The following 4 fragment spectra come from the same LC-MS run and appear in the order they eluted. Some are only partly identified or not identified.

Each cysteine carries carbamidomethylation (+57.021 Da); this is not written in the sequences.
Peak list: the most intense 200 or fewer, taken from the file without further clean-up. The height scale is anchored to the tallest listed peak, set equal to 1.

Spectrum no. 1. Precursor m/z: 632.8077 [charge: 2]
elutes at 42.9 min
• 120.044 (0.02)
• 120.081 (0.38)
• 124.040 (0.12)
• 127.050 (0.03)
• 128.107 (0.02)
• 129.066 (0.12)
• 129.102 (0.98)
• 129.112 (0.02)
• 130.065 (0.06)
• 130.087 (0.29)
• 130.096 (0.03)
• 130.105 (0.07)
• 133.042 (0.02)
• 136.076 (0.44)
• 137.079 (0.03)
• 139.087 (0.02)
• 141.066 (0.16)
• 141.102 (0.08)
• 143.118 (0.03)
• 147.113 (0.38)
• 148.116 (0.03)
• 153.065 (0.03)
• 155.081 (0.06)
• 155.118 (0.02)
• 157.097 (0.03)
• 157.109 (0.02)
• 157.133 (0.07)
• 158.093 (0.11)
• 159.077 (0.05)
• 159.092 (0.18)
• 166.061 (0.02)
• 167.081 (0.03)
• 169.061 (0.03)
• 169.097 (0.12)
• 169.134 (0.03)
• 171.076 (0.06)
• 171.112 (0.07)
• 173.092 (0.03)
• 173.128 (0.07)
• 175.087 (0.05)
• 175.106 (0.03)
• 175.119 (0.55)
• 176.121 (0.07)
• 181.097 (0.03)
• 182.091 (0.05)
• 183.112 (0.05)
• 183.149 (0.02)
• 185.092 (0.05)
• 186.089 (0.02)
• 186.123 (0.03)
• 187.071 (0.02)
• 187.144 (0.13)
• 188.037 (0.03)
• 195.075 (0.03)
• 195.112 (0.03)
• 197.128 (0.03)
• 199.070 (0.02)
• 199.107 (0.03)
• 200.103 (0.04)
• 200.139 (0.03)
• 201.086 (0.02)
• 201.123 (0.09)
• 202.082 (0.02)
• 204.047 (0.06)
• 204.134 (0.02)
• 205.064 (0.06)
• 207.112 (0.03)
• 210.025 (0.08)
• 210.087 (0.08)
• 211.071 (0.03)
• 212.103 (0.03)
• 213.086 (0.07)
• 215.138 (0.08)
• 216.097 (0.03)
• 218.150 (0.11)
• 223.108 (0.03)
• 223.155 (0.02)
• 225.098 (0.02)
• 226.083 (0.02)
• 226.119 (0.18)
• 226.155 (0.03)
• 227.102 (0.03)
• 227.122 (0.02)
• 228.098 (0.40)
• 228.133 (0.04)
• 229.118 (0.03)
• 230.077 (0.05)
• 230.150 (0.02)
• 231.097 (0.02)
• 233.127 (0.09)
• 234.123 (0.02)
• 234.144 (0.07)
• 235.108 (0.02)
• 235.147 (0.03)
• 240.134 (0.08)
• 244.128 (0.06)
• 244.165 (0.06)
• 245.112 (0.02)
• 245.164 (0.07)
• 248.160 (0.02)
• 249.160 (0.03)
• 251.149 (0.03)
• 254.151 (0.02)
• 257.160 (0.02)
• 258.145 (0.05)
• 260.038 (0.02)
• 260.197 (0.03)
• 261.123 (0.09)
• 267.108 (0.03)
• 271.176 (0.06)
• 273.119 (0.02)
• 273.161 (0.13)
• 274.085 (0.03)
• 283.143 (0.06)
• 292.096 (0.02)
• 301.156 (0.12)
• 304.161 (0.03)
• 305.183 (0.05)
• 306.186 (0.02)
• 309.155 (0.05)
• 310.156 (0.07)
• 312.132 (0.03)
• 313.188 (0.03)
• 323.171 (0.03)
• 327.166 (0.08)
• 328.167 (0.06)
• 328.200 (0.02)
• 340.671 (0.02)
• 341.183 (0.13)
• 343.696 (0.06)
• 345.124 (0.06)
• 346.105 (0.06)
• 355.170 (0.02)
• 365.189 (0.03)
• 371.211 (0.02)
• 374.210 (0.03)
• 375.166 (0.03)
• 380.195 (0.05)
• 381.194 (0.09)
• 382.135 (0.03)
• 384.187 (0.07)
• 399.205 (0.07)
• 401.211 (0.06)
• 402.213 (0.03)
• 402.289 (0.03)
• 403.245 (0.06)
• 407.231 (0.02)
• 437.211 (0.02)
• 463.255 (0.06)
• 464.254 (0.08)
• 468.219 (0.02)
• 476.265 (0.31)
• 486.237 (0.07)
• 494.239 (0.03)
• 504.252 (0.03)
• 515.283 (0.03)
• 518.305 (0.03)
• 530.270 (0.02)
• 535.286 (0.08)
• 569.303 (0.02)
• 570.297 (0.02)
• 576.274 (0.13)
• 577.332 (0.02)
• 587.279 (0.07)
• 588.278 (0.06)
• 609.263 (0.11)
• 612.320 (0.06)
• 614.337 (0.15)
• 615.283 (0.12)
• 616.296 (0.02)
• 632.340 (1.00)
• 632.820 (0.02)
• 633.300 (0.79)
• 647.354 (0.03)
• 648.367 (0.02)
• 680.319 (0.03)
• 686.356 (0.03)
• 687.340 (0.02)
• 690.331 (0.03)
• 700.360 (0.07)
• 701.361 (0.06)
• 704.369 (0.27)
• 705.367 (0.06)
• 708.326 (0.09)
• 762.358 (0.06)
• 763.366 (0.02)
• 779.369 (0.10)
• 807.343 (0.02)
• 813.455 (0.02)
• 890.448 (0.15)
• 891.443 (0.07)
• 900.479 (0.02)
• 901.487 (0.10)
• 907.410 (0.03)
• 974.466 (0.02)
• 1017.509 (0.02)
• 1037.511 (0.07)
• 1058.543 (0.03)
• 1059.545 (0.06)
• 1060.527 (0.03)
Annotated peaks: none
Suggested sequence: unidentified

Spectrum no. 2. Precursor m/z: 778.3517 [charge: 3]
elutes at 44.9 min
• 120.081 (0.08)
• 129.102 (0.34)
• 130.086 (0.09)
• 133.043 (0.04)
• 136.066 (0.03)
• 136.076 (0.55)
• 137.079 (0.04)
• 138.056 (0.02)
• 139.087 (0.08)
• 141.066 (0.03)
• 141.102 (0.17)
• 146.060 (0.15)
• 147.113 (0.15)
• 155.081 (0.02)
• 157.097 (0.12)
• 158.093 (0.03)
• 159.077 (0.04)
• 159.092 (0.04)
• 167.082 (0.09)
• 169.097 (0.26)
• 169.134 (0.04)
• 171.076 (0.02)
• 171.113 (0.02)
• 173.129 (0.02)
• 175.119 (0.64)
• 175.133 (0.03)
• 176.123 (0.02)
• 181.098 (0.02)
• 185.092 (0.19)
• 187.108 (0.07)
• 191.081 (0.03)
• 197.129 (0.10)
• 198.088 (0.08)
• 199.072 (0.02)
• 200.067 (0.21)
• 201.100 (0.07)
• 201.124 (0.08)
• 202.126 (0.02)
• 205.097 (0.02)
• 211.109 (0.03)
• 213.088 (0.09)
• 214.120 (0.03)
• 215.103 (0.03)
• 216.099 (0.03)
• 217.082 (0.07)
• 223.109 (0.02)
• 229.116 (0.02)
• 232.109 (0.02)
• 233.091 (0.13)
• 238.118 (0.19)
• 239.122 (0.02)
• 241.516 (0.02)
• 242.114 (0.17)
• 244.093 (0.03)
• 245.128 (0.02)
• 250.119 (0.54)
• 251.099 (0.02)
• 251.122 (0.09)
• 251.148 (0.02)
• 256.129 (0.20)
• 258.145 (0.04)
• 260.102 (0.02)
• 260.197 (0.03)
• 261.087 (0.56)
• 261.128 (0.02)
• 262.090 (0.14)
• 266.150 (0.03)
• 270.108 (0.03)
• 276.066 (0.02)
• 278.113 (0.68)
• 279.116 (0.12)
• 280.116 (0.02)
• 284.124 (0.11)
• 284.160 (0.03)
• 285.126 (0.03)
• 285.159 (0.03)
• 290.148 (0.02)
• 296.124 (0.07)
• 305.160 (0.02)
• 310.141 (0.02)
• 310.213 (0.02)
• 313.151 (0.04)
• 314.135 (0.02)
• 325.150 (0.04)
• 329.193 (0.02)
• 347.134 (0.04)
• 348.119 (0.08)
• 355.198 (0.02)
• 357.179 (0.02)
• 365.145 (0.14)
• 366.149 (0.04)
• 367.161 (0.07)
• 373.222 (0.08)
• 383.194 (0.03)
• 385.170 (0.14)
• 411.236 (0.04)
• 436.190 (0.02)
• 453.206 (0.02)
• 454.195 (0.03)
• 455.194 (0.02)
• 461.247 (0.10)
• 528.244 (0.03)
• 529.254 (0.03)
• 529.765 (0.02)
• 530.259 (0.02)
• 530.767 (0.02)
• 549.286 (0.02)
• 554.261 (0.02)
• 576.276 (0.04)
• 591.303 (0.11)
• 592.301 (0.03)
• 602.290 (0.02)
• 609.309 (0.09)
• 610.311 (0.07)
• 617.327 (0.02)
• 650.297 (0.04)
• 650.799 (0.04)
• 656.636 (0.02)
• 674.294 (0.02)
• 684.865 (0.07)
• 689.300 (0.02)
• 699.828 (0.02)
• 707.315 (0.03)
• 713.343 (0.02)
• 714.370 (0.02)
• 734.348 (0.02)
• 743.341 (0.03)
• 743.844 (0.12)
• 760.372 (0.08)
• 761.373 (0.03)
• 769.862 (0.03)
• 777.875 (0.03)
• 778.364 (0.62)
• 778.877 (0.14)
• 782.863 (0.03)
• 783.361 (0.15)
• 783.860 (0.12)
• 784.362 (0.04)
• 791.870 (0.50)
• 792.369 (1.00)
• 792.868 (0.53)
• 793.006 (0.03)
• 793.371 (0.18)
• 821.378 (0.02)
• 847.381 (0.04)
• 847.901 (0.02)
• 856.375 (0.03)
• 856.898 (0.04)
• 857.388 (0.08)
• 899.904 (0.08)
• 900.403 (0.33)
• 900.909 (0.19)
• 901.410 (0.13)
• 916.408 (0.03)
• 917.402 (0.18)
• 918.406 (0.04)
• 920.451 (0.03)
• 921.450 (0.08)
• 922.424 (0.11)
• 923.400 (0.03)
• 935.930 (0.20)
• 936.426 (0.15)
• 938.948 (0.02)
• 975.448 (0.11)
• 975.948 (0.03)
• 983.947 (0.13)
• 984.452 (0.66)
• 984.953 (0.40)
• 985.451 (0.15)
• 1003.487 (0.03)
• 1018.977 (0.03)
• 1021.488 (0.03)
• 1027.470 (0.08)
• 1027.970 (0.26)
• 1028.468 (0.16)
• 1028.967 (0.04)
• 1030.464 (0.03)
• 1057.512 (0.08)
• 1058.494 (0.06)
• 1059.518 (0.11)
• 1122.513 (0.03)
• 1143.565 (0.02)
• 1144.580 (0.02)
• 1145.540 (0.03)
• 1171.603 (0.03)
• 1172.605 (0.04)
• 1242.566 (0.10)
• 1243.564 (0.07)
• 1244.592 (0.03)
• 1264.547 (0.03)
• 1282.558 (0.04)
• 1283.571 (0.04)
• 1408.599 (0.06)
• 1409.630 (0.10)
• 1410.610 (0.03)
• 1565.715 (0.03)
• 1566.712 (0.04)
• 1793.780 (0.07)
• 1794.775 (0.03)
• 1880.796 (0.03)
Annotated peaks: none
Suggested sequence: no peptide assigned

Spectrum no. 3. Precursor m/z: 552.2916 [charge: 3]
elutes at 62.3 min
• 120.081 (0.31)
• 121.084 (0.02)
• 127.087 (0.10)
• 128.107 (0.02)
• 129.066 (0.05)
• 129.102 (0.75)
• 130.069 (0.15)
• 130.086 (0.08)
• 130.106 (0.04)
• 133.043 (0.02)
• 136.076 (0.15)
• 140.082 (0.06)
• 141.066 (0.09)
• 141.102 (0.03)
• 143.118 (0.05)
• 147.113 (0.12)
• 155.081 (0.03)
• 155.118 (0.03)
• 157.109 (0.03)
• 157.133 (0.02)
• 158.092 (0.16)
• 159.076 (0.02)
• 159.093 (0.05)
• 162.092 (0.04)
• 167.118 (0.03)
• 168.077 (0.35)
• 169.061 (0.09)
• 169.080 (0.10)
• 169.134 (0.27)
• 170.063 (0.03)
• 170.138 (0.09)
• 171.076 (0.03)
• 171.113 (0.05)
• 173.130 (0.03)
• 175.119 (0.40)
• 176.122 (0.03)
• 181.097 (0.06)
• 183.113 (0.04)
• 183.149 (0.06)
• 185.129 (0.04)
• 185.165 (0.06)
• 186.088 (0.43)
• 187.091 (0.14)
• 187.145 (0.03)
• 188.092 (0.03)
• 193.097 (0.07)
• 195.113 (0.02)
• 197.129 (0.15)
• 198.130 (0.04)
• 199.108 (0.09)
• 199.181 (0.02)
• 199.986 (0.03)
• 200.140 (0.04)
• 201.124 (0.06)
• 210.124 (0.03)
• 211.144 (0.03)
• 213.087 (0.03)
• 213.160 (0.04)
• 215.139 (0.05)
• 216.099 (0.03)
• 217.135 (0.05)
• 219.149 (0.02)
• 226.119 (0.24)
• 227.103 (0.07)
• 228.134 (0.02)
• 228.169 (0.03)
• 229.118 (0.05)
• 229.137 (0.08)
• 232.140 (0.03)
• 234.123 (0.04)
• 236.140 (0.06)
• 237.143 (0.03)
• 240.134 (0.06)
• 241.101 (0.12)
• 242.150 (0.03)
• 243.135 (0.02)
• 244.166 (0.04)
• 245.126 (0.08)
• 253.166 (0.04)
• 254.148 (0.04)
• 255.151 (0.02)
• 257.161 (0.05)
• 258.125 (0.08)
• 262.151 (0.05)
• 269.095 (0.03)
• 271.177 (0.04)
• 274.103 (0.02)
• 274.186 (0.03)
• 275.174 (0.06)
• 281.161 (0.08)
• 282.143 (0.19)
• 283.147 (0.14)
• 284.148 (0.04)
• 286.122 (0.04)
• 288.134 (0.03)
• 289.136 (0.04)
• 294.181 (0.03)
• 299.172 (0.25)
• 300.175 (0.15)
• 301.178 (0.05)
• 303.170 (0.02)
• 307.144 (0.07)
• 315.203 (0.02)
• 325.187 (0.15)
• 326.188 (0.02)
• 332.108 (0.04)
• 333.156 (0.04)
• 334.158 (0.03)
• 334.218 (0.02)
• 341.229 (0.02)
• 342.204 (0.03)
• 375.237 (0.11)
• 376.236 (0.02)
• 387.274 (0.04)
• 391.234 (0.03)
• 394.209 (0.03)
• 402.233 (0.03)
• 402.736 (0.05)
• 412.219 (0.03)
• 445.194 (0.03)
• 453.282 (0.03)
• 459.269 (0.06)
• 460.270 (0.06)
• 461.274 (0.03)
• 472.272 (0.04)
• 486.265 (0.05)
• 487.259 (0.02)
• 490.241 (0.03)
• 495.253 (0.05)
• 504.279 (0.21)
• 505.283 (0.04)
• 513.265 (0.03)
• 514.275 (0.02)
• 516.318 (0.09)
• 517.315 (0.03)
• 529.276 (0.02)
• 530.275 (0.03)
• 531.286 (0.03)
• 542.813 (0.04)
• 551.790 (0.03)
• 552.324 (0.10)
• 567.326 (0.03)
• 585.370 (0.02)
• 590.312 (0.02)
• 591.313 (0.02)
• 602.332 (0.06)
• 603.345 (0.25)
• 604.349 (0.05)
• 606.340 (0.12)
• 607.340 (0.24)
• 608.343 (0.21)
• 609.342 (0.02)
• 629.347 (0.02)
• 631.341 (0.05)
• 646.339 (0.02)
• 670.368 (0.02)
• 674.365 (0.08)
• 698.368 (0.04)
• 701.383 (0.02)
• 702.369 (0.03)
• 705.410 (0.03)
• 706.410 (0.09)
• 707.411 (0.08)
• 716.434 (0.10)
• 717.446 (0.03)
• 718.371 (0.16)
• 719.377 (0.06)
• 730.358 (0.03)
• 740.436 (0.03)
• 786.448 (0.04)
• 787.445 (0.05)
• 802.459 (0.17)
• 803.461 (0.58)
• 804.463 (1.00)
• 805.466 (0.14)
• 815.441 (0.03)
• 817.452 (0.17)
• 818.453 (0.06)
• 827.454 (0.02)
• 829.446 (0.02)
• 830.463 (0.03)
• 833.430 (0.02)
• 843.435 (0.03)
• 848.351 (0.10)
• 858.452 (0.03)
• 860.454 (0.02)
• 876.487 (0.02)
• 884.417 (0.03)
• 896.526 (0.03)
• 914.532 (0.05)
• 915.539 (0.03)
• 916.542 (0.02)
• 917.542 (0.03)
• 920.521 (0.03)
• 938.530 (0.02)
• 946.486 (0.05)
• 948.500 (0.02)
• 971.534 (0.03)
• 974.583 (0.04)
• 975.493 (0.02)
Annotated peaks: none
Suggested sequence: no confident match

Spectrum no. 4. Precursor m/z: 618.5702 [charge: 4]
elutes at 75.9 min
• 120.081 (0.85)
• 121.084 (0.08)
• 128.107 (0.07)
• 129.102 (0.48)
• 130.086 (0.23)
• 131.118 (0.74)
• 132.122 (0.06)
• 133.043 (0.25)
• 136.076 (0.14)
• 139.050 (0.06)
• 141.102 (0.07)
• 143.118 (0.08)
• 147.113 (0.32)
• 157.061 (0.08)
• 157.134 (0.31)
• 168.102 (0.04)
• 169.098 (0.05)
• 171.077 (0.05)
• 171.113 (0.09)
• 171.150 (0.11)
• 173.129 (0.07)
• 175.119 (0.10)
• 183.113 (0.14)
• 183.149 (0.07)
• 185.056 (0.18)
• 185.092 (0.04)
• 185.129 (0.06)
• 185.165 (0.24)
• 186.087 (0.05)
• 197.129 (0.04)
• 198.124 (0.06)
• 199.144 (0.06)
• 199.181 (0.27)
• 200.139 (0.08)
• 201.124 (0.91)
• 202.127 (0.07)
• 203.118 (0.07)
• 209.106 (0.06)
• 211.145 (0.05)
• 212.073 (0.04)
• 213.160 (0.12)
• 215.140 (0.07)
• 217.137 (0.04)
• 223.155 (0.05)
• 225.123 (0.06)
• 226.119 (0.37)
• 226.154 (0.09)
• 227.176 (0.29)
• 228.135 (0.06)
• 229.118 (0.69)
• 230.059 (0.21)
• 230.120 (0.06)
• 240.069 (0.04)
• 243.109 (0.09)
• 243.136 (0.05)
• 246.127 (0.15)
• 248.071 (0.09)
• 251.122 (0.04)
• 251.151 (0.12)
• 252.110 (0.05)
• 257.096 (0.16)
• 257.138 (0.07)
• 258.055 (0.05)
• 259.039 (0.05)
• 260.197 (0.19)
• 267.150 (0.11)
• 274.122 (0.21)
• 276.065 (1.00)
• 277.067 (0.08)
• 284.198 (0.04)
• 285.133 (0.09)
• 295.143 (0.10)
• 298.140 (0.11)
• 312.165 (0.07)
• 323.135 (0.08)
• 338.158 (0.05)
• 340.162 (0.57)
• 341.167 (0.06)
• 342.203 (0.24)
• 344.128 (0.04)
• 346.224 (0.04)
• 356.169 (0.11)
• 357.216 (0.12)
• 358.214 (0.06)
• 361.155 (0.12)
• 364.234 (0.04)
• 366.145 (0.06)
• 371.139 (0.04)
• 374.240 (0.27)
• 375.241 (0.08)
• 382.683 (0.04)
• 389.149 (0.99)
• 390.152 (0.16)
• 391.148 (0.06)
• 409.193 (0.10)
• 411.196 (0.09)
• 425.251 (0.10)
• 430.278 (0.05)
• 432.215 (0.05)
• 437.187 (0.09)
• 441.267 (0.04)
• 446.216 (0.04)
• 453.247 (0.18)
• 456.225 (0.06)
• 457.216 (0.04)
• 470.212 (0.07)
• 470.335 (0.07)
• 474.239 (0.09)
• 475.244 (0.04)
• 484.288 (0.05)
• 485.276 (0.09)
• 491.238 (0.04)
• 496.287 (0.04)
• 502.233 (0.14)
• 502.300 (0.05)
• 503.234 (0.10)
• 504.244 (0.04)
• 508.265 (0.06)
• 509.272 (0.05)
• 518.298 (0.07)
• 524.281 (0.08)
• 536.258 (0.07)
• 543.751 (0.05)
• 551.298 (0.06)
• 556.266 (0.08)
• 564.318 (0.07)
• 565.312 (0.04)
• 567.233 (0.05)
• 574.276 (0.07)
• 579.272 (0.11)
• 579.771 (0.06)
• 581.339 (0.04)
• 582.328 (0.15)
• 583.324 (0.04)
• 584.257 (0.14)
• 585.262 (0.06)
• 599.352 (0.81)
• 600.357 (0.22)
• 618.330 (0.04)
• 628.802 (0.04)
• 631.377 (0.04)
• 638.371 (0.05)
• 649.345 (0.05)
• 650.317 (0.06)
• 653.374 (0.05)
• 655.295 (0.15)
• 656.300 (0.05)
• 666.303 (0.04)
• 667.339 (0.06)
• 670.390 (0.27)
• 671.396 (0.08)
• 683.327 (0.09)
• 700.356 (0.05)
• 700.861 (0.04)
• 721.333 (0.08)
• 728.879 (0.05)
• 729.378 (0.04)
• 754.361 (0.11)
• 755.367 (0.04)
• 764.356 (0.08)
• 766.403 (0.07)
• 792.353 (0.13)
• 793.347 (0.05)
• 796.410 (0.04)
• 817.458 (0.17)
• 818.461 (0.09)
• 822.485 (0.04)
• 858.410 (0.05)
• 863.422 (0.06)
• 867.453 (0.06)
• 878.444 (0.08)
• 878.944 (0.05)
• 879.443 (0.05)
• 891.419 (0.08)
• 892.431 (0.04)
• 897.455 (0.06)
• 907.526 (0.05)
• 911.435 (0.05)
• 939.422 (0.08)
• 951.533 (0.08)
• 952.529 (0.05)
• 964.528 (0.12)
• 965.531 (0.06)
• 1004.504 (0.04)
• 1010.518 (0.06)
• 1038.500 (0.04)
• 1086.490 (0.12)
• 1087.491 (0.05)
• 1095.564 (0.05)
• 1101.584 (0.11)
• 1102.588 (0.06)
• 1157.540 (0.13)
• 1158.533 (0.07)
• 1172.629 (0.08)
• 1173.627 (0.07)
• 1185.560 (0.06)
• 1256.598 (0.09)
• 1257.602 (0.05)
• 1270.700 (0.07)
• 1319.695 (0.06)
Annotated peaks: none
Suggested sequence: not identified

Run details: The specimen is from Treponema denticola ATCC 35405. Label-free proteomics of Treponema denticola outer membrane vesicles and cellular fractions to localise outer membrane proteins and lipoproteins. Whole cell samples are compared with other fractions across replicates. Digestion: trypsin. Spectra from Q Exactive, fragmentation method HCD.